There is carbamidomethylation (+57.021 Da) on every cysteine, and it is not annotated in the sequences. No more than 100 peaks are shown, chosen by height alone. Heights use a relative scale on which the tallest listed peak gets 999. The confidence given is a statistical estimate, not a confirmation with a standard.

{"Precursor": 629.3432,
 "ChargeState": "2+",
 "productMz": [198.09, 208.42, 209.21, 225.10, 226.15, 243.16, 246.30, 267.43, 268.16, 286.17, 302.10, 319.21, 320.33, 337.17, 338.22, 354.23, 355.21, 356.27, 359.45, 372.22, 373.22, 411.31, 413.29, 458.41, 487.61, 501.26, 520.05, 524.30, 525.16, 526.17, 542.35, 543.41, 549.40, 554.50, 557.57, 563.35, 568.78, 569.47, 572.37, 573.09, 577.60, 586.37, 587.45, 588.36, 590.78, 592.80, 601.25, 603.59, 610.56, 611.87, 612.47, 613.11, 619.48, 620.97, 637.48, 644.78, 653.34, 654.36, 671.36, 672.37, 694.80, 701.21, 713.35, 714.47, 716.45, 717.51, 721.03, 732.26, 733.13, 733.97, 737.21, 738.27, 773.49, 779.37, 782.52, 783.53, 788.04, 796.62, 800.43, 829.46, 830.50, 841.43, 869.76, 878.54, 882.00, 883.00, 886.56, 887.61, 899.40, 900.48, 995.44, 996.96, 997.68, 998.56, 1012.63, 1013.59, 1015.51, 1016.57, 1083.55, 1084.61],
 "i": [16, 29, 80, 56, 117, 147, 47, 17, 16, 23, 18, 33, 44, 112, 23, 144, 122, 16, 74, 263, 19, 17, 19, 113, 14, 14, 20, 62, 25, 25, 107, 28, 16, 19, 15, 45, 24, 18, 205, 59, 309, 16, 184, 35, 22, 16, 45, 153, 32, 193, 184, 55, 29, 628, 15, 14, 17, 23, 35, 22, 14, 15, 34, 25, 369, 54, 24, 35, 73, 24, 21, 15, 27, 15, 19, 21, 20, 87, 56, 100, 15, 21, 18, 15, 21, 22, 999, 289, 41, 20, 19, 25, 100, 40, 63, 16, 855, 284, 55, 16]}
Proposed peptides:
#1 NKEGLEEVIAR (0.99)
Modified residues: none
Formula: C53H92N16O19
Error: -0.5 ppm
Backbone bonds with an ion: 9 of 10
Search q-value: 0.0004
Residues the ladder does not order: V8-I9
Identified fragments:
y_2 246.30
y_4 458.41
y_5 587.45
y_6 716.45
y_7 829.46
y_8 886.56
y_9 1015.51
y_10^2 572.37
b_2 243.16
b_3 372.22
b_5 542.35
b_6 671.36
b_7 800.43
b_9 1012.63
b_10 1083.55
y_9-18 997.68
b_2-18 225.10
b_2-17 226.15
b_3-18 354.23
b_5-18 524.30
b_6-17 654.36
b_3 isotope 373.22
b_5-18 isotope 525.16
b_5 isotope 543.41
y_5 isotope 588.36
y_6 isotope 717.51
y_7 isotope 830.50
y_8 isotope 887.61
b_9 isotope 1013.59
y_9 isotope 1016.57
b_10 isotope 1084.61

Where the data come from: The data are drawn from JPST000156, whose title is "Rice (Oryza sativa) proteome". Organism of origin: Oryza sativa. Conditions of this sample: material: undifferentiated cultured cells; extract: tryptic digest. Cleavage enzyme: trypsin. For these measurements the instrument was LTQ Orbitrap. Fragments were measured at unit resolution, so match them within 0.5 m/z.